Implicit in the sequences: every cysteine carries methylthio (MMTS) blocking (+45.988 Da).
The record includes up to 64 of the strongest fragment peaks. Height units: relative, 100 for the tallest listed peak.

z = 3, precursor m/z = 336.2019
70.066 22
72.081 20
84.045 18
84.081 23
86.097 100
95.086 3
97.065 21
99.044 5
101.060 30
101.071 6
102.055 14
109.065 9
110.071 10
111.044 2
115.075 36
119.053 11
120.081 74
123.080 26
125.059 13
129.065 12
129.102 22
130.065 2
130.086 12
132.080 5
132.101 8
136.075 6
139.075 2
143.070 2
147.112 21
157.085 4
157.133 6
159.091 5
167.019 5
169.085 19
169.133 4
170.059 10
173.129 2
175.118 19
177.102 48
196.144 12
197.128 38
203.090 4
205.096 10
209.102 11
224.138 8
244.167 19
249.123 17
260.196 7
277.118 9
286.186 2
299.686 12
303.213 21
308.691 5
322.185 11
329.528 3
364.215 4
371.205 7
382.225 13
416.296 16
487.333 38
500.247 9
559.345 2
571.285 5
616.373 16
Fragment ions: 147.112 y1 +K; 260.196 y2 +L; 487.333 y5 +LGG; 244.167 y5²⁺; 616.373 y6 +E; 308.691 y6²⁺; 129.102 y1-H2O; 130.086 y1-NH3; 299.686 y6-H2O²⁺; 72.081 immonium V; 84.045 immonium E-H2O; 84.081 immonium K-NH3; 86.097 immonium L/I; 102.055 immonium E; 136.075 immonium Y
Candidate peptides:
  KYVELGGLK (0.40)
Observed mass: 1005.584 Da

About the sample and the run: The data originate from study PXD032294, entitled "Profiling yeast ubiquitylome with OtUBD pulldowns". The sample originates from Saccharomyces cerevisiae. Recorded for this sample: material: whole cell lysate, affinity pulldown eluate; medium: YPD; time: mid-exponential phase. Digestion was done with trypsin. The measurements were made on Q Exactive.